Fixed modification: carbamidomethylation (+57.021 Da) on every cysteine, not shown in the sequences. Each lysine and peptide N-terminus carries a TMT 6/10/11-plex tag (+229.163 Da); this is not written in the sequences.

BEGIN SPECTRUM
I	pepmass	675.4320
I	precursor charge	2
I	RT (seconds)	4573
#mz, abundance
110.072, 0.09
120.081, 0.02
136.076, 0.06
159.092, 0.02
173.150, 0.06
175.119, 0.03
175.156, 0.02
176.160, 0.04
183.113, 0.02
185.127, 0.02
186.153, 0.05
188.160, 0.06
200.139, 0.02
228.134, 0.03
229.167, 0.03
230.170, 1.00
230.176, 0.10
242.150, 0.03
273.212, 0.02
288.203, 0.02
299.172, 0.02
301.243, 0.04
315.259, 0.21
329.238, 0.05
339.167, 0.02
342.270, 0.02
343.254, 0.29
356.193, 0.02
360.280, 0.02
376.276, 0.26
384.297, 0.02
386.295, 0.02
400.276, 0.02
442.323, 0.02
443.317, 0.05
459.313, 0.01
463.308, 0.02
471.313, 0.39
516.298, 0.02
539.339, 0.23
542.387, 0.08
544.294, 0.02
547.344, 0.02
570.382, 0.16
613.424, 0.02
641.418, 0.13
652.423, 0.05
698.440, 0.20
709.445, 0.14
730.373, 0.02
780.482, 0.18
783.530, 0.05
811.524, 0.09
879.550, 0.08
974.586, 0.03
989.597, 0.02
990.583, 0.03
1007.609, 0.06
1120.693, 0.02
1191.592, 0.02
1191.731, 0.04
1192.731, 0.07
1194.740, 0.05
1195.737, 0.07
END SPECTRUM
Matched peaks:
  376.276 y1 +K
  539.339 y2 +Y
  652.423 y3 +I
  709.445 y4 +G
  780.482 y5 +A
  879.550 y6 +V
  1007.609 y7 +Q
  343.254 b1 +I
  471.313 b2 +Q
  570.382 b3 +V
  641.418 b4 +A
  698.440 b5 +G
  811.524 b6 +I
  974.586 b7 +Y
  990.583 y7-NH3
  315.259 a1
  443.317 a2
  542.387 a3
  613.424 a4
  783.530 a6
  200.139 int QV-CO
  228.134 int QV
  242.150 int AGI
  299.172 int QVA
  356.193 int QVAG
  136.076 Imm-Y
  230.170 tag ion
Interpretation: IQVAGIYK [0.99]
Modifications: only the fixed ones | Calculated monoisotopic mass: 1348.8484 Da | Bonds covered: 7 of 7 | Protein match: Breast cancer metastasis-suppressor 1 (BRMS1, Q9HCU9) | Residues: 116-123 | Organism: Homo sapiens | Neutral mass: 1348.849 Da

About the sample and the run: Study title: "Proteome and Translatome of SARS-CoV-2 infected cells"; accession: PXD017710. The sample was taken from Homo sapiens. Recorded for this sample: run type: fraction series; material: cells; fraction: 7. Enzyme: trypsin. The peptide ions were fragmented by HCD; the mass spectrometer was Q Exactive HF.